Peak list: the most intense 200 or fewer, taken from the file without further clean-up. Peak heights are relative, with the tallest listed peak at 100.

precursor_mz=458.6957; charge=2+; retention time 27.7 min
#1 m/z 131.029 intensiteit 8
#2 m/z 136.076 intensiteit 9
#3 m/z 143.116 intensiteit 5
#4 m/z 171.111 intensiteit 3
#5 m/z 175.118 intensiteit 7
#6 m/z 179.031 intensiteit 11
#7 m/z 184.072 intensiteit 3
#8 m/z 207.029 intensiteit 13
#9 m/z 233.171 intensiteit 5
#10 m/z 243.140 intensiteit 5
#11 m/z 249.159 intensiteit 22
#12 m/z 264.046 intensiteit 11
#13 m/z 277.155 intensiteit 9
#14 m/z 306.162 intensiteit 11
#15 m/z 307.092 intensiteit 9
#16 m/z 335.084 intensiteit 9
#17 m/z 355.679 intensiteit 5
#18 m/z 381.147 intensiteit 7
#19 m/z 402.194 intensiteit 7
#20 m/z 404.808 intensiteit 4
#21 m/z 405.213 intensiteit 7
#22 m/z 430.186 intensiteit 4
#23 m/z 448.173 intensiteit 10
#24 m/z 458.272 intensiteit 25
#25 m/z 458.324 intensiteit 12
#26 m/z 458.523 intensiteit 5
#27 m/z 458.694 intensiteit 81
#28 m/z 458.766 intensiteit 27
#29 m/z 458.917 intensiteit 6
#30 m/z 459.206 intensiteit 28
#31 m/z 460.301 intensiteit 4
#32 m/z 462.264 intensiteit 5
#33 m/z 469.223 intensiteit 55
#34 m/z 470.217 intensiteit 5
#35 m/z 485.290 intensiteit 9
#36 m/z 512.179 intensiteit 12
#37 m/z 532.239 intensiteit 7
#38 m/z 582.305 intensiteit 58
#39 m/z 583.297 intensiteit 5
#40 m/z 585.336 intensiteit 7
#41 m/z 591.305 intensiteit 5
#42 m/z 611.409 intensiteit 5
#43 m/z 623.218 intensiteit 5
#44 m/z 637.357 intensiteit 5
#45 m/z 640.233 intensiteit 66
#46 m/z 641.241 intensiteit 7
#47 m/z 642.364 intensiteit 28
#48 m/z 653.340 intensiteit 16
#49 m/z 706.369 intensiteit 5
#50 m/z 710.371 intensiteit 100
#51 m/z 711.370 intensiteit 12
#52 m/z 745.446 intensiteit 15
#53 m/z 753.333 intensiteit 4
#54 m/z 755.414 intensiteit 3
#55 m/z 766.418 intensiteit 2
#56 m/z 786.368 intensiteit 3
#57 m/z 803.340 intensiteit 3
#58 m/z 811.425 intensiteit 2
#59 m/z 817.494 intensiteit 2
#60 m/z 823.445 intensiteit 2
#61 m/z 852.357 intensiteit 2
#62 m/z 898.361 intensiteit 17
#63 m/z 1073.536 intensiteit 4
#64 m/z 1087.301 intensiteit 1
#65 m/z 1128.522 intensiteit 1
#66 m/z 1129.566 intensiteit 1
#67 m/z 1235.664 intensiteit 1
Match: GC[Methylthio]GALYMR, 99%
Modified residues: methylthio (MMTS) blocking on C2
Theoretical neutral mass: 915.3765 Da
Precursor mass error: +0.4 ppm
Observed mass: 915.377 Da
Residues the ladder does not order: none
What each peak is:
y6: 710.371
prec^2: 458.694
y4: 582.305
y3: 469.223
LY-CO internal: 249.159
y5: 653.340
b2: 207.029
y6 isotope: 711.370
b3: 264.046
a2: 179.031
y2: 306.162
b5: 448.173
LY internal: 277.155
imm(Y): 136.076
a4: 307.092
b4: 335.084
GALY internal: 405.213
y1: 175.118
y6^2: 355.679
y3 isotope: 470.217
y7^2: 430.186

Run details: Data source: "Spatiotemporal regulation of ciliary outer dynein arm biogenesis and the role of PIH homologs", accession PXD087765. This one is from Trypanosoma brucei. Sample details: genotype: PIH1D1 RNAi knockdown. The proteins had been digested by trypsin. Tandem mass spectra were obtained on TripleTOF 5600.